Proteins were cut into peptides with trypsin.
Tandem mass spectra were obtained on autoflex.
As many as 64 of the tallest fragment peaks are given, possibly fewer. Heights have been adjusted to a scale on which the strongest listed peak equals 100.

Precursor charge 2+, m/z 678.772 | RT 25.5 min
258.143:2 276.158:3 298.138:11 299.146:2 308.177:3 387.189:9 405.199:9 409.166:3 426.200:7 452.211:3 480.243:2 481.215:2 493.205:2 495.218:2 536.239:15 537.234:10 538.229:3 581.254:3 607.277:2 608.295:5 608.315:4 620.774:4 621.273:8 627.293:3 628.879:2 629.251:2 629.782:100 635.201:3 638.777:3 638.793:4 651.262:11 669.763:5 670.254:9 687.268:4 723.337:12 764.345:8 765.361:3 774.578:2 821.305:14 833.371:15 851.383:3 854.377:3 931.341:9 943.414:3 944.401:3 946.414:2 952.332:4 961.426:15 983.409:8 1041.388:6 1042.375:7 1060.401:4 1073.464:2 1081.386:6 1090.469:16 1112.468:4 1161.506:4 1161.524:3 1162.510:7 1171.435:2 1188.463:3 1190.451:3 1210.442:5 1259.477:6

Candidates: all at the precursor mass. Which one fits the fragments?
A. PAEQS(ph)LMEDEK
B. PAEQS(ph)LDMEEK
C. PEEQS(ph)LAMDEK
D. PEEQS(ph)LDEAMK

PAEQS(ph)LDMEEK, labeled B. Matched b and y fragment ions: 10 for A, 14 for B, 4 for C and 2 for D.

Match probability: 0.99
Ions assigned: 276.16 (y2), 405.20 (y3), 536.24 (y4), 651.26 (y5), 764.35 (y6), 931.34 (y7), 1188.46 (y9), 1259.48 (y10), 298.14 (b3), 426.20 (b4), 821.31 (b7), 952.33 (b8), 1081.39 (b9), 1210.44 (b10), 258.14 (y2-18), 387.19 (y3-18), 833.37 (y7-98), 961.43 (y8-98), 1041.39 (y8-18), 1042.38 (y8-17), 481.22 (y8-98^2+), 1090.47 (y9-98), 1171.44 (y9-17), 1161.51 (y10-98), 581.25 (y10-98^2+), 409.17 (b4-17), 495.22 (b5-98), 608.30 (b6-98), 723.34 (b7-98), 854.38 (b8-98), 983.41 (b9-98), 1112.47 (b10-98), 629.78 (p-98^2+), 669.76 (p-18^2+), 670.25 (p-17^2+)